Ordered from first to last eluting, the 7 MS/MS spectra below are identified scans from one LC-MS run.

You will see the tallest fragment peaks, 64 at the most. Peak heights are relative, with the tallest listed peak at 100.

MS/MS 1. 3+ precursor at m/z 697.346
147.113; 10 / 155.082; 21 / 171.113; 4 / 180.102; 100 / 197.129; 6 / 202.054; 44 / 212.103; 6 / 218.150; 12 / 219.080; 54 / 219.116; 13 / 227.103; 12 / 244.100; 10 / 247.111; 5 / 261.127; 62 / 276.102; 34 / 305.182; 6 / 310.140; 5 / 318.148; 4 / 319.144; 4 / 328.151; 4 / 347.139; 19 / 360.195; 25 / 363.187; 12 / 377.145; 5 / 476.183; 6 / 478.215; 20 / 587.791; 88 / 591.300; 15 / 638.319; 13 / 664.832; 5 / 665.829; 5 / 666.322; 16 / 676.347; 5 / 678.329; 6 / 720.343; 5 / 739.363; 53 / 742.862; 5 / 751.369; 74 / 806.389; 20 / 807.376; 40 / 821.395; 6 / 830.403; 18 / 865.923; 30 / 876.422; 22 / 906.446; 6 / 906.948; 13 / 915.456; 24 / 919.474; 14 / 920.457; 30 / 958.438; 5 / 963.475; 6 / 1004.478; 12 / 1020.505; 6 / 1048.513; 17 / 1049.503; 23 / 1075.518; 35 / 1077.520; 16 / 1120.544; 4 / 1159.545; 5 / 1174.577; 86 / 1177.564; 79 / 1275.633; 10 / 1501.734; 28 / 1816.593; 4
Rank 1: IM(+15.99)VAGTPETVAQHPSSYTGK 0.99
Modifications: oxidation on M2
Peak assignments: 147.113 -> y1; 171.113 -> internal VA; 197.129 -> b2-CH4SO; 219.116 -> internal M(+15.99)V-CO; 227.103 -> internal PE; 247.111 -> internal M(+15.99)V; 261.127 -> b2; 305.182 -> y3; 310.140 -> internal TPE-H2O; 318.148 -> internal M(+15.99)VA; 328.151 -> internal TPE; 360.195 -> b3; 587.791 -> y11++; 638.319 -> y12++; 739.363 -> y7; 742.862 -> y14-NH3++; 751.369 -> y14++; 821.395 -> y16-H2O++; 830.403 -> y16++; 865.923 -> y17++; 876.422 -> y8; 906.446 -> y18-H2O++; 906.948 -> y18-NH3++; 915.456 -> y18++; 1004.478 -> y9; 1075.518 -> y10; 1174.577 -> y11; 1275.633 -> y12; 1501.734 -> y14
Looks chimeric with: AM(+15.99)GAEISELNSEK/2 at m/z 697.83, with 219.080 -> b2; 276.102 -> b3; 347.139 -> b4; 363.187 -> y3; 476.183 -> b5; 806.389 -> y7; 919.474 -> y8; 1048.513 -> y9

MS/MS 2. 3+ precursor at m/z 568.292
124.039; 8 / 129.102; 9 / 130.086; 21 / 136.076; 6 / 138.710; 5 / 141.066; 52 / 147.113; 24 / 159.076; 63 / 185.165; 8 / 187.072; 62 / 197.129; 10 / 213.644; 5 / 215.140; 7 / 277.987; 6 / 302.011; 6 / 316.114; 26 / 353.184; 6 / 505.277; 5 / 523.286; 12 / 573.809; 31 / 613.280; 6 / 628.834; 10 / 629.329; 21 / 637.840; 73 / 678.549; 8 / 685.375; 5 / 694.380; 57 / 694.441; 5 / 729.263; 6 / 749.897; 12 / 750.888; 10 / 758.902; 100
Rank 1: GEEIQTLREEGNSLK 0.90
Modifications: none
Peak assignments: 129.102 -> y1-H2O; 130.086 -> y1-NH3; 147.113 -> y1; 159.076 -> a2; 187.072 -> b2; 197.129 -> internal TL-H2O; 215.140 -> internal TL; 316.114 -> b3; 523.286 -> y9++; 573.809 -> y10++; 628.834 -> y11-H2O++; 629.329 -> y6-H2O; 637.840 -> y11++; 685.375 -> y12-H2O++; 694.380 -> y12++; 749.897 -> y13-H2O++; 758.902 -> y13++

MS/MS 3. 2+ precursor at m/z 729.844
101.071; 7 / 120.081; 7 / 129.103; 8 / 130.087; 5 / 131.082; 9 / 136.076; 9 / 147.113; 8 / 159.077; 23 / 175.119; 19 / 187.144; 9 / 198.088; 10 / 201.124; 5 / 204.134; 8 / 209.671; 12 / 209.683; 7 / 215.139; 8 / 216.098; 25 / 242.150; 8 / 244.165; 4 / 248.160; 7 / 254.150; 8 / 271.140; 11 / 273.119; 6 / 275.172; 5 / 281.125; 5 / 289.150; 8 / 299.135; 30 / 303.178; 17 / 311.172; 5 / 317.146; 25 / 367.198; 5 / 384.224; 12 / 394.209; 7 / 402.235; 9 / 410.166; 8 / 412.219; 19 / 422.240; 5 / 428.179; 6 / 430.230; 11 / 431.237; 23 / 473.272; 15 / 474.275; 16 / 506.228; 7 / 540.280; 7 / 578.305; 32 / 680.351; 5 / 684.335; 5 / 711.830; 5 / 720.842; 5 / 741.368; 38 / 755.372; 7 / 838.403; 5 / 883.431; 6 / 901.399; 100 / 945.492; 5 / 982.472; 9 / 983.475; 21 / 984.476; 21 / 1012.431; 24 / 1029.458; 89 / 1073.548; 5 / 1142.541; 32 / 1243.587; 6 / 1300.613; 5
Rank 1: TGGTLQC(+57.02)YFQQR 0.99
Modifications: carbamidomethylation on C7
Peak assignments: 101.071 -> imm(Q); 120.081 -> imm(F); 131.082 -> a2; 136.076 -> imm(Y); 159.077 -> b2; 175.119 -> y1; 187.144 -> internal TL-CO; 198.088 -> b3-H2O; 215.139 -> internal TL; 216.098 -> b3; 242.150 -> internal LQ; 289.150 -> a4; 299.135 -> b4-H2O; 303.178 -> y2; 317.146 -> b4; 402.235 -> a5; 412.219 -> b5-H2O; 430.230 -> b5; 431.237 -> y3; 540.280 -> b6-H2O; 578.305 -> y4; 720.842 -> precursor-H2O++; 741.368 -> y5; 901.399 -> y6; 1012.431 -> y7-NH3; 1029.458 -> y7; 1142.541 -> y8; 1243.587 -> y9; 1300.613 -> y10

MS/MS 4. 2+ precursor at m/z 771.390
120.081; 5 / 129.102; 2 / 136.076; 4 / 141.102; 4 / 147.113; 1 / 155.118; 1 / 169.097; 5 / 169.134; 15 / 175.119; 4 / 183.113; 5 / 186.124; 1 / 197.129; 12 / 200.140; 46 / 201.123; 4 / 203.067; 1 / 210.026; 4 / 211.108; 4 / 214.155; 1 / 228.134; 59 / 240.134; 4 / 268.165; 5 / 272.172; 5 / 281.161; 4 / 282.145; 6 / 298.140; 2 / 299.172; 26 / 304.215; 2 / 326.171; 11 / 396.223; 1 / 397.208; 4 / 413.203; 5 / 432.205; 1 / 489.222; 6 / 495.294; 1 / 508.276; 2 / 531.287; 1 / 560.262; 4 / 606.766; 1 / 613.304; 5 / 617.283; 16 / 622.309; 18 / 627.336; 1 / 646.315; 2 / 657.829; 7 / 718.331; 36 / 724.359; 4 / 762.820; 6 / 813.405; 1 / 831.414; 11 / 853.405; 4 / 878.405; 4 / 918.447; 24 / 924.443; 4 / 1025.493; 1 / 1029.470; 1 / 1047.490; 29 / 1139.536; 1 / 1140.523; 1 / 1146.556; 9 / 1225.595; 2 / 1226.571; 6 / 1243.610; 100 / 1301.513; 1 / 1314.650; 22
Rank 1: NIAPVESITGAGC(+57.02)PR 0.99
Modifications: carbamidomethylation on C13
Peak assignments: 141.102 -> internal AP-CO; 169.097 -> internal AP; 169.134 -> internal PV-CO; 175.119 -> y1; 183.113 -> internal SI-H2O; 197.129 -> internal PV; 200.140 -> a2; 201.123 -> internal SI; 211.108 -> b2-NH3; 228.134 -> b2; 268.165 -> internal APV; 272.172 -> y2; 281.161 -> b3-H2O; 282.145 -> b3-NH3; 299.172 -> b3; 326.171 -> internal PVE; 396.223 -> b4; 397.208 -> internal APVE; 413.203 -> internal PVES; 432.205 -> y3; 489.222 -> y4; 495.294 -> b5; 560.262 -> y5; 613.304 -> y12-H2O++; 617.283 -> y6; 622.309 -> y12++; 627.336 -> internal PVESIT; 657.829 -> y13++; 718.331 -> y7; 813.405 -> y8-H2O; 831.414 -> y8; 918.447 -> y9; 1029.470 -> y10-H2O; 1047.490 -> y10; 1146.556 -> y11; 1225.595 -> y12-H2O; 1243.610 -> y12; 1314.650 -> y13

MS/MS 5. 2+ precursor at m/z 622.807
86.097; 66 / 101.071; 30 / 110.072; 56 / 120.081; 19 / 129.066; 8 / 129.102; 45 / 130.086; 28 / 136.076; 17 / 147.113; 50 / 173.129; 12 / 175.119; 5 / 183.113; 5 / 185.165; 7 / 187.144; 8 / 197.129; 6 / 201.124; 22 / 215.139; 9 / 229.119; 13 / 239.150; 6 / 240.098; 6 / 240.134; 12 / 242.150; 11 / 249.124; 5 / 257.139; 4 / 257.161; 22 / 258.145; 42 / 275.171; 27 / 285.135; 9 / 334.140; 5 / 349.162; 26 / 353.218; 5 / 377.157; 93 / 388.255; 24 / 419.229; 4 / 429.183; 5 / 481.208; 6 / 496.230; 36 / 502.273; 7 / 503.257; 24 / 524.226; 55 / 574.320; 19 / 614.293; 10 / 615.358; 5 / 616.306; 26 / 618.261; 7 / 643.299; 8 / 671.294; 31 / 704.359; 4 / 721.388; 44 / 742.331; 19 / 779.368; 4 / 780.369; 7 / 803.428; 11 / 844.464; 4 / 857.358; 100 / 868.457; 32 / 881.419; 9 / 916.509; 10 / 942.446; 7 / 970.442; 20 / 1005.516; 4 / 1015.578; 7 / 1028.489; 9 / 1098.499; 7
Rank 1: (-17.03)-QQHFFADIQK 0.99
Modifications: cyclisation to pyroglutamate on the N-terminus
Peak assignments: 86.097 -> imm(L/I); 101.071 -> imm(Q); 110.072 -> imm(H); 120.081 -> imm(F); 129.102 -> y1-H2O; 130.086 -> y1-NH3; 147.113 -> y1; 201.124 -> internal DI-CO; 229.119 -> internal DI; 240.098 -> b2; 242.150 -> internal IQ; 257.139 -> internal HF-CO; 257.161 -> y2-H2O; 258.145 -> y2-NH3; 275.171 -> y2; 285.135 -> internal HF; 334.140 -> internal FAD; 349.162 -> a3; 377.157 -> b3; 388.255 -> y3; 429.183 -> b7++; 481.208 -> internal FFAD; 496.230 -> a4; 503.257 -> y8++; 524.226 -> b4; 574.320 -> y5; 614.293 -> precursor-NH3++; 643.299 -> a5; 671.294 -> b5; 704.359 -> y6-NH3; 721.388 -> y6; 742.331 -> b6; 857.358 -> b7; 868.457 -> y7; 942.446 -> a8; 970.442 -> b8; 1005.516 -> y8; 1098.499 -> b9

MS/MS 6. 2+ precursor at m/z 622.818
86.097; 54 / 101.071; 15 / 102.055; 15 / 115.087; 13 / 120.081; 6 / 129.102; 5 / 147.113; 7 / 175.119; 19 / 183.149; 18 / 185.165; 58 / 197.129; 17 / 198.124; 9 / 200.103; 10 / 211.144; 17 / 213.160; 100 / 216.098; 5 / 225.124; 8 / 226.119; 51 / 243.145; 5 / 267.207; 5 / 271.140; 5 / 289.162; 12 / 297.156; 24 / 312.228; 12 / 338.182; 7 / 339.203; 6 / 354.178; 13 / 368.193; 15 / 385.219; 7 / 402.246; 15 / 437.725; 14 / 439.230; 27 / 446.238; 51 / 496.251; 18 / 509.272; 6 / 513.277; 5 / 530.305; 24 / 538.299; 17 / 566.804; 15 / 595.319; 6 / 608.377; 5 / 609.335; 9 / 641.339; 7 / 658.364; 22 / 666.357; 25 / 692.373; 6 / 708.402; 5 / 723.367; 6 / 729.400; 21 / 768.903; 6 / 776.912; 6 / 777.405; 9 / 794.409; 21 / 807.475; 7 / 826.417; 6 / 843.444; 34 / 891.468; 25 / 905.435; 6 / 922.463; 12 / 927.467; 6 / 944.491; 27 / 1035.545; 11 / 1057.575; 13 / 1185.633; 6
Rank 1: (-17.03)-QLEPQQVTYR 0.99
Modifications: cyclisation to pyroglutamate on the N-terminus
Peak assignments: 86.097 -> imm(L/I); 101.071 -> imm(Q); 102.055 -> imm(E); 175.119 -> y1; 197.129 -> a2; 225.124 -> b2; 338.182 -> y2; 354.178 -> internal PQQ; 437.725 -> y7-NH3++; 439.230 -> y3; 446.238 -> y7++; 538.299 -> y4; 666.357 -> y5; 794.409 -> y6; 891.468 -> y7
Looks chimeric with: VLVPQAAQLTNAQQLNR/3 at m/z 622.02, with 213.160 -> b2; 289.162 -> y2; 312.228 -> b3; 402.246 -> y3; 530.305 -> y4; 608.377 -> b6; 658.364 -> y5; 729.400 -> y6; 807.475 -> b8; 843.444 -> y7; 944.491 -> y8; 1057.575 -> y9; 1185.633 -> y10

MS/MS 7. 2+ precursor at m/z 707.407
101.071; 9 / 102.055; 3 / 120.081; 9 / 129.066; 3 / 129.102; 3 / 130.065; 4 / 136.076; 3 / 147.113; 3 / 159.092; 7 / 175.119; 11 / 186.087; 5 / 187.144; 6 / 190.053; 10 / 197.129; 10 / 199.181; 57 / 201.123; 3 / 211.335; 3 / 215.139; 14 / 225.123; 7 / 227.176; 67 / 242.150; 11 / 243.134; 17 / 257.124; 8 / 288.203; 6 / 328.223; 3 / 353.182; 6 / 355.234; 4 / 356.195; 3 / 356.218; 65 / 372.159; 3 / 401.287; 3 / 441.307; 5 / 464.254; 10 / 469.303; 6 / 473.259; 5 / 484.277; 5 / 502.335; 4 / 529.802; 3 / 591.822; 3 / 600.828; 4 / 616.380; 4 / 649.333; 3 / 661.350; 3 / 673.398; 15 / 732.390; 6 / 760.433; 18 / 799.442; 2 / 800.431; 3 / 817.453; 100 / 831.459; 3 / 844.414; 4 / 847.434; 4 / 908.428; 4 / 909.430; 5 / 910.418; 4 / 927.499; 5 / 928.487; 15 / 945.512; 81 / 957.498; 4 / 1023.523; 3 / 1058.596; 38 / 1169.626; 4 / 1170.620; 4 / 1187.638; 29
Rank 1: LLEIQGSGNTLLR 0.99
Modifications: none
Peak assignments: 101.071 -> imm(Q); 102.055 -> imm(E); 175.119 -> y1; 186.087 -> internal QG; 187.144 -> internal TL-CO; 197.129 -> internal TL-H2O; 199.181 -> a2; 215.139 -> internal TL; 225.123 -> internal LE-H2O; 227.176 -> b2; 242.150 -> internal IQ; 243.134 -> internal LE; 288.203 -> y2; 328.223 -> a3; 356.218 -> b3; 401.287 -> y3; 441.307 -> a4; 464.254 -> y9-H2O++; 469.303 -> b4; 473.259 -> y9++; 484.277 -> internal LEIQ; 502.335 -> y4; 529.802 -> y10++; 616.380 -> y5; 673.398 -> y6; 760.433 -> y7; 799.442 -> y8-H2O; 800.431 -> y8-NH3; 817.453 -> y8; 927.499 -> y9-H2O; 928.487 -> y9-NH3; 945.512 -> y9; 1058.596 -> y10; 1169.626 -> y11-H2O; 1170.620 -> y11-NH3; 1187.638 -> y11

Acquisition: Source species: Synechocystis sp. PCC 6803 substr. GT-I. Recorded for this sample: strain: PCC 6803 substrain GT-I; material: cells; medium: BG-11; setting: turbidostat photobioreactor, artificial day-night light regime, 7% CO2. The proteins had been digested by trypsin. Recorded with HCD fragmentation (instrument: Q Exactive HF).